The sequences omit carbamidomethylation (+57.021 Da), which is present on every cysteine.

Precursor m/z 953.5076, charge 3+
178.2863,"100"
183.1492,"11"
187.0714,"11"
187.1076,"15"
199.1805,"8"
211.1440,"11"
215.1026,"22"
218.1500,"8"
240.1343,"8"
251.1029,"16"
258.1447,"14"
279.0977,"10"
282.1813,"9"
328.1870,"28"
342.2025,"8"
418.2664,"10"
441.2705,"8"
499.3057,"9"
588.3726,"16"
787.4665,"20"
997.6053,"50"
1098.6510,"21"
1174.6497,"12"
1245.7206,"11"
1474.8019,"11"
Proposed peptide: SGLLDTLQNNGVGCIAFTPLAQGLLTGK
Chance of being right: 90%
Alternative assignments: -
PTMs: only the fixed ones
Error: +0.1 ppm
Intensity explained: 42%
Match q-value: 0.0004
Protein: L-glyceraldehyde 3-phosphate reductase (gpr, Q8X529)
Precursor neutral mass: 2857.501 Da
Ions assigned: 187.11 y2-NH3; 240.13 b3-H2O; 258.14 b3; 282.18 int. PLA; 342.20 int. LLD; 418.27 y4; 499.31 y10++; 588.37 y6; 787.47 y8; 997.61 y10; 1098.65 y11; 1245.72 y12

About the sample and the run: Organism(s): Escherichia coli. The study develops and validates false-discovery-rate estimation for protein-protein interactions identified by crosslinking mass spectrometry in E. coli. In this dataset, complexes affinity-purified from E. coli K12 strains with endogenously SPA-tagged RpoB, NusG or YacL were crosslinked with the photoactivatable crosslinker sulfo-SDA. Crosslinked peptides were separated by size exclusion and acquired per fraction in duplicate injections to map the binding site of YacL on RNA polymerase. The sample: run type: fraction series; strain: K12; material: affinity pull-down eluate from cell lysate; genotype: SPA-tagged nusG; treatment: anti-FLAG pull-down, bait NusG; extract: sulfo-SDA crosslinked tryptic peptides, peptide size exclusion fraction; fraction: SEC fraction 06. Cleavage enzyme: trypsin. Source instrument: Orbitrap Fusion Lumos.